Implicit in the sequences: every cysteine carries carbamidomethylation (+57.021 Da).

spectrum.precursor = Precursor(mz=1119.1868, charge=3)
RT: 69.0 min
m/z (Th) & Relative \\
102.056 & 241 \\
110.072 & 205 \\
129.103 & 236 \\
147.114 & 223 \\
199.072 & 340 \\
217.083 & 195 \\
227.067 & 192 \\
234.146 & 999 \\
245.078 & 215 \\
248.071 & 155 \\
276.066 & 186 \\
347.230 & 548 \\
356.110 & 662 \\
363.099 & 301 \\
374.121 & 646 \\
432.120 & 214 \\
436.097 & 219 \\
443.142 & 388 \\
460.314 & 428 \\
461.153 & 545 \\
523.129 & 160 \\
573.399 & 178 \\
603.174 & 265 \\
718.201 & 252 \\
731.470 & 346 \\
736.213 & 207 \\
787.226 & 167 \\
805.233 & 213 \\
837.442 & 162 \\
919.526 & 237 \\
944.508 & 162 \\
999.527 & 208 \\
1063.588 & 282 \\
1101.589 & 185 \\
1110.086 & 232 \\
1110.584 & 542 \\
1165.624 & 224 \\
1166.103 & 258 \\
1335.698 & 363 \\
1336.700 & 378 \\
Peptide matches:
1. (+27.99)-ESESCDCLQGFQLTHSLGGGTGSGMGTLLISK (prob. 0.40)
Precursor neutral mass: 3354.539 Da
Peak identities: 102.056: Imm-E, 110.072: Imm-H, 129.103: y(1)-H2O, 147.114: y(1), 217.083: a(2), 227.067: b(2)-H2O, 234.146: y(2), 245.078: b(2), 248.071: int. SC, 276.066: int. CD, 347.230: y(3), 356.110: b(3)-H2O, 363.099: int. SCD, 374.121: b(3), 436.097: int. CDC, 443.142: b(4)-H2O, 460.314: y(4), 461.153: b(4), 523.129: int. SCDC, 573.399: y(5), 603.174: b(5)-H2O, 718.201: b(6)-H2O, 731.470: y(7), 736.213: b(6), 919.526: y(9), 999.527: y(21)-NH3(2+), 1063.588: y(11), 1110.086: y(23)(2+), 1110.584: y(23)(2+) 13C, 1335.698: y(15), 1336.700: y(15) 13C

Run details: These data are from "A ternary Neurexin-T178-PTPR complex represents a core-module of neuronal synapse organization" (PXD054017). The study covers Mus musculus and Rattus norvegicus. Proteins were digested with trypsin. The experiment used HCD for fragmentation.